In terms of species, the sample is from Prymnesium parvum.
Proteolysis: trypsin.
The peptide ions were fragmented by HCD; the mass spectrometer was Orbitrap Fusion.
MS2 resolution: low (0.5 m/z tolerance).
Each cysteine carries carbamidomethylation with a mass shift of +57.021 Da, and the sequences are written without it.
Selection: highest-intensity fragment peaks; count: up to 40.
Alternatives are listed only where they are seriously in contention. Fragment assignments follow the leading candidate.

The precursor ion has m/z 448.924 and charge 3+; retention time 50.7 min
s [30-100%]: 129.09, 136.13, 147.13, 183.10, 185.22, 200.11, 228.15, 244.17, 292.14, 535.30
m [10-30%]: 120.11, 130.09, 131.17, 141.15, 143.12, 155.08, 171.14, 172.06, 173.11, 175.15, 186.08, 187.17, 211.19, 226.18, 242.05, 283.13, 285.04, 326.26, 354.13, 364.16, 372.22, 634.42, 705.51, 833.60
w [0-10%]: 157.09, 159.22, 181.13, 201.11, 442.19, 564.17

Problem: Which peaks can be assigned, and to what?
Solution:
y1-H2O	129.09
Y immonium	136.13
y1	147.13
a2	200.11
b2-NH3	211.19
y2-H2O	226.18
b2	228.15
y2	244.17
b6++	285.04
y3	372.22
y4	535.30
y5	634.42
y6	705.51
y8	833.60

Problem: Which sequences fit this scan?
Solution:
#1 INLGNGAAVYKPK (0.99)

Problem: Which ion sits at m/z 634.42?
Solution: The ion y5 gives the peak at m/z 634.42; it corresponds to the last 5 residues (VYKPK), charge 1+.